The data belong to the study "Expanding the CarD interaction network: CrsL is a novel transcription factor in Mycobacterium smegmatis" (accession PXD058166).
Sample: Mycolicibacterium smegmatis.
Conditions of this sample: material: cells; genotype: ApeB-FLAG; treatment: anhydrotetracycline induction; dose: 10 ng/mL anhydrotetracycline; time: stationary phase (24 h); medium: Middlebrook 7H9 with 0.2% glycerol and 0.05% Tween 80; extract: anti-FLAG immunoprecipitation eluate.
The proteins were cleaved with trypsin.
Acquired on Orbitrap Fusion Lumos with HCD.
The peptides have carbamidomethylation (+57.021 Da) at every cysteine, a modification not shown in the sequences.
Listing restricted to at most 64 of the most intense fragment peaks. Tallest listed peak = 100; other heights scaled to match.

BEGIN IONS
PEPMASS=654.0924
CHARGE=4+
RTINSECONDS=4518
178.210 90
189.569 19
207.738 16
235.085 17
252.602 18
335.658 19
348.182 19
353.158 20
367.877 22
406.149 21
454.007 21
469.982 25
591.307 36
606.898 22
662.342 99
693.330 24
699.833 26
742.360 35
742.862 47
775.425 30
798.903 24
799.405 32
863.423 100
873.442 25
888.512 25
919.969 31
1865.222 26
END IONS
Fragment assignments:
m/z 591.307: y5
m/z 662.342: y6
m/z 775.425: y7
m/z 888.512: y8
m/z 742.360: b13^2
m/z 798.903: b14^2
m/z 863.423: b15^2
m/z 919.969: b16^2
m/z 742.862: b13^2 iso1
m/z 799.405: b14^2 iso1
Plausible peptides:
  KAQMDRLDVPDDVLELIASSIER [highly likely]
Modifications: none
Formula: C111H189N31O39S
Theoretical neutral mass: 2612.3480 Da
Error: -2.9 ppm
Matched intensity: 52%
Protein match: Chromosomal replication initiator protein DnaA (dnaA, A0R7K1)
Residues: 342-364
Observed mass: 2612.340 Da
Residues whose order the peaks leave open: K1-V13, S19-R23